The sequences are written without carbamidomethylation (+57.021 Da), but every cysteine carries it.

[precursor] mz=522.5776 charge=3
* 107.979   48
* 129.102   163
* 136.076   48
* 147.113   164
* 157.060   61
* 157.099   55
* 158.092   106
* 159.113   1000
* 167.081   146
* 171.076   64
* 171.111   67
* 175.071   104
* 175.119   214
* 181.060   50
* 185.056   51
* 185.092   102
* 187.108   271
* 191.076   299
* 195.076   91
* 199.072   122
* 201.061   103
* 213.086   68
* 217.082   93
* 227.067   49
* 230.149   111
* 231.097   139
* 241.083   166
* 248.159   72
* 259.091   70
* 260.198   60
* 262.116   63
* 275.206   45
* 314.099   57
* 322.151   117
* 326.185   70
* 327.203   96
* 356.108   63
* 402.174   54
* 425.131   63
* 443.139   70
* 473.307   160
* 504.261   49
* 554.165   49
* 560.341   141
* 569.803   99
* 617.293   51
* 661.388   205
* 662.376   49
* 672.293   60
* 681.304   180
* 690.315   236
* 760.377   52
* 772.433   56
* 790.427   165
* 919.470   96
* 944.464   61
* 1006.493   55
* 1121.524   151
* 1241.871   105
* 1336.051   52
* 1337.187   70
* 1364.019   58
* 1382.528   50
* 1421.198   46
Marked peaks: y1 +K (147.113) | y2 +K (275.206) | y4 +PT (473.307) | y5 +S (560.341) | y6 +T (661.388) | y7 +E (790.427) | y8 +E (919.470) | y9 +S (1006.493) | y10 +D (1121.524) | y12++ +EE (690.315) | b2 +SV (187.108) | y1-H2O (129.102) | y7-H2O (772.433) | y12-H2O++ (681.304) | a2 (159.113) | int SP-H2O (167.081) | int SP (185.092) | int SE-H2O (199.072) | int ET-H2O (213.086) | int SE (217.082) | int TK (230.149) | int ET (231.097) | int EE-H2O (241.083) | int EE (259.091) | int PTK (327.203)
Leading candidate: SVEEDSEETSPTKK (0.99)
Modified residues: none; Formula: C63H104N16O30; Error: +0.3 ppm; Bonds covered: 10 of 13; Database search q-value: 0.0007; Observed mass: 1564.711 Da; Order taken from the database: S1-V2, P11-T12

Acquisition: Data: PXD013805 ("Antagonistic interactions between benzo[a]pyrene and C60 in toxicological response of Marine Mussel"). The sample under study is from Mytilus galloprovincialis. Marine mussels were exposed for 3 days to benzo[a]pyrene, fullerene (nC60) or mixtures of benzo[a]pyrene with 1 mg/L nC60, against a DMSO vehicle control, to study the interaction of the two contaminants. Label-free shotgun proteomics of digestive gland tissue (3 pooled mussels per replicate) was used alongside DNA damage biomarkers and chemical uptake measurements. Sample conditions: material: digestive gland. The peptides result from digestion with trypsin. Recorded on LTQ Orbitrap Velos.